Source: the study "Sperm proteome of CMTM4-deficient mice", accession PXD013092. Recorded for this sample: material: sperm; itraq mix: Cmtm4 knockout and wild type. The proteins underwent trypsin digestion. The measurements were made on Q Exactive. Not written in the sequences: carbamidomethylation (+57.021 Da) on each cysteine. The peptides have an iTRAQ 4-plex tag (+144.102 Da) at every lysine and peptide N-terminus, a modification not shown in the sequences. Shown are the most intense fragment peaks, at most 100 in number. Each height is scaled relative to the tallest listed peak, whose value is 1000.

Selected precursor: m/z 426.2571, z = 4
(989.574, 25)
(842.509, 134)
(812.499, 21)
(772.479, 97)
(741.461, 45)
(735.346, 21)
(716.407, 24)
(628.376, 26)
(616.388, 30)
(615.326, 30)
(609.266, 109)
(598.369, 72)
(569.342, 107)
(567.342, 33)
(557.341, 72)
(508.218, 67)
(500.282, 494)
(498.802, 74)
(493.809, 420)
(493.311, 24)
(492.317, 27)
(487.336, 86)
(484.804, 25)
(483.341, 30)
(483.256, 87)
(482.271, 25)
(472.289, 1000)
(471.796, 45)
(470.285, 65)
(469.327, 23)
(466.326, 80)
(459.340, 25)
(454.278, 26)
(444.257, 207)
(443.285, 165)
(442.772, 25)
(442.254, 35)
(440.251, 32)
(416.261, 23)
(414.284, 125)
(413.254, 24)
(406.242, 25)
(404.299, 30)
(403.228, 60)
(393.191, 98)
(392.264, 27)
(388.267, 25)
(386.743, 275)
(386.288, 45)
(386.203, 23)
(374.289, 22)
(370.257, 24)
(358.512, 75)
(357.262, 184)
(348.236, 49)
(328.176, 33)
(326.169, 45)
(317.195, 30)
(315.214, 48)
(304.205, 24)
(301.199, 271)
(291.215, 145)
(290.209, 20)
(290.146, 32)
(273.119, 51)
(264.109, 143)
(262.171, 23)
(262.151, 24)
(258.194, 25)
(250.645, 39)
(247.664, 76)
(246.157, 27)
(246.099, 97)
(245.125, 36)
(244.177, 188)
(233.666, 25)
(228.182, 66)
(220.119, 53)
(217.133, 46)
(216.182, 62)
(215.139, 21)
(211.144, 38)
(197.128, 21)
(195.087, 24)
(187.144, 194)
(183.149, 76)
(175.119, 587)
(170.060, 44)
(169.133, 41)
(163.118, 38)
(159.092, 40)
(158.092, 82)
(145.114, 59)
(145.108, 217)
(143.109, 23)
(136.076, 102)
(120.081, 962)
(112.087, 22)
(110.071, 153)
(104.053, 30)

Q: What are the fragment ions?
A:
175.119  y1 +R
290.146  y2 +D
403.228  y3 +L
500.282  y4 +P
250.645  y4(2+)
772.479  y5 +K
386.743  y5(2+)
443.285  y6(2+) +I
493.809  y7(2+) +T
567.342  y8(2+) +F
244.177  b1 +V
357.262  b2 +L
472.289  b3 +D
569.342  b4 +P
716.407  b5 +F
158.092  y1-17
273.119  y2-17
386.203  y3-17
482.271  y4-18
483.256  y4-17
484.804  y7-18(2+)
454.278  b3-18
216.182  a1
183.149  int. PL-28
187.144  int. TI-28
197.128  int. TI-18
211.144  int. PL
215.139  int. TI
326.169  int. LDP
370.257  int. KP
386.288  int. IK
469.327  int. TIK-18
483.341  int. IKP
487.336  int. TIK
598.369  int. KPLD
112.087  immonium R-17
120.081  immonium F
145.108  intact tag

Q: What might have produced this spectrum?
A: VLDPFTIKPLDR [99%]

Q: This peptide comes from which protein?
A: Transketolase (Tkt, P40142), residues 531 to 542.

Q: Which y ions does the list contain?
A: y1, y2, y3, y4, y5, y6, y7 and y8.

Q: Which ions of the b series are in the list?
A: b1, b2, b3, b4 and b5.

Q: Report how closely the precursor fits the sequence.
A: m/z calculated: 426.2590. Resulting error: -4.4 ppm.